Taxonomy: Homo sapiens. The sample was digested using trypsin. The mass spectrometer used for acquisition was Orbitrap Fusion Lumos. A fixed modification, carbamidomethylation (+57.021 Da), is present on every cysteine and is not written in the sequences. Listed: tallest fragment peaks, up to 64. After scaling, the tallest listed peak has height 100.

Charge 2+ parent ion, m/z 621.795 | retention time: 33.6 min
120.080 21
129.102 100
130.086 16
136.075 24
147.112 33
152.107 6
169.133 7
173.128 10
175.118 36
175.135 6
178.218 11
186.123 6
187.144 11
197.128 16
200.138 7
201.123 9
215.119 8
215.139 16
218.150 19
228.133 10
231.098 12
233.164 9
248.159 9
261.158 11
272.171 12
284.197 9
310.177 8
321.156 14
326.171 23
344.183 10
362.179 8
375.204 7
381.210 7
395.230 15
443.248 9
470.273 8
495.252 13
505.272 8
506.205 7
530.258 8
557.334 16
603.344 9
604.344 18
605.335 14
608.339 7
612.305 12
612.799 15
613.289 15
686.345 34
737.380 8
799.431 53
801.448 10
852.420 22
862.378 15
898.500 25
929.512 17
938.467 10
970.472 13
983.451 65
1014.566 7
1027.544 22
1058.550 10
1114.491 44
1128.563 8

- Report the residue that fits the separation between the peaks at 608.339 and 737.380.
  The difference is 129.041, which corresponds to glutamate (E), residue mass 129.043.

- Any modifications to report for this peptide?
  No, there is none to report.

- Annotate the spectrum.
  129.10 is y1-H2O+, 130.09 is y1-NH3+, 136.08 is imm Y, 147.11 is y1+, 200.14 is y2-H2O+, 201.12 is y2-NH3+, 218.15 is y2+, 381.21 is y3+, 495.25 is y4+, 506.21 is b4+, 608.34 is y5+, 612.80 is p-H2O++, 613.29 is p-NH3++, 737.38 is y6+, 852.42 is y7+, 862.38 is b7+, 983.45 is y8+, 1114.49 is y9+

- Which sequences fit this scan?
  {"KMMDEINYAK": "99%"}

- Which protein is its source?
  Stromal interaction molecule 2 (STIM2, Q9P246), residues 289 to 298.